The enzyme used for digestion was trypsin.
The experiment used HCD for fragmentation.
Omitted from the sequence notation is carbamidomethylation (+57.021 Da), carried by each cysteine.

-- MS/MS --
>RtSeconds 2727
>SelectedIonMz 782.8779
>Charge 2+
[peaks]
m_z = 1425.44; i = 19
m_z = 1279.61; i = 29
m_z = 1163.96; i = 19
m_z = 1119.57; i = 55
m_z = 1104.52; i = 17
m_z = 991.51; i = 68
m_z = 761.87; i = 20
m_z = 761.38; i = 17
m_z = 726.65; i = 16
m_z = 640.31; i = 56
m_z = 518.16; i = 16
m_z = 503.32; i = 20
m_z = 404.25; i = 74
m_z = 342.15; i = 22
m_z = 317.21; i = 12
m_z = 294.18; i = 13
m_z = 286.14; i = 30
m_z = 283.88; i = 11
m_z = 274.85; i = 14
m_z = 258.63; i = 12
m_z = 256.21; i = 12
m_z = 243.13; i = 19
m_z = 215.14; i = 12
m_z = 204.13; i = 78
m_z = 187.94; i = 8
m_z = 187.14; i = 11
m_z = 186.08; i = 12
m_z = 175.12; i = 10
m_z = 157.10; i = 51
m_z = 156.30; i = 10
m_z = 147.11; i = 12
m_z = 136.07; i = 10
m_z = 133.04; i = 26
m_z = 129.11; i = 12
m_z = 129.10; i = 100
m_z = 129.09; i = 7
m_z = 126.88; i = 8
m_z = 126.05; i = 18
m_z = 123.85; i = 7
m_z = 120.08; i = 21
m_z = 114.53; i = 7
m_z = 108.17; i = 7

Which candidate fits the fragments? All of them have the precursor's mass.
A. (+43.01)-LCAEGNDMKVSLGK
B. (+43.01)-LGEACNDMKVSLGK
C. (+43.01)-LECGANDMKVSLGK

Chosen: C ((+43.01)-LECGANDMKVSLGK). For the b and y ions, the match counts are 6 for A, 6 for B and 10 for C.

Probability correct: 99%
Assigned peaks: [(129.10, "a1"), (133.04, "imm C(cam)"), (147.11, "y1"), (157.10, "b1"), (204.13, "y2"), (286.14, "b2"), (404.25, "y4"), (503.32, "y5"), (640.31, "y12++"), (991.51, "y9"), (1119.57, "y11"), (1279.61, "y12")]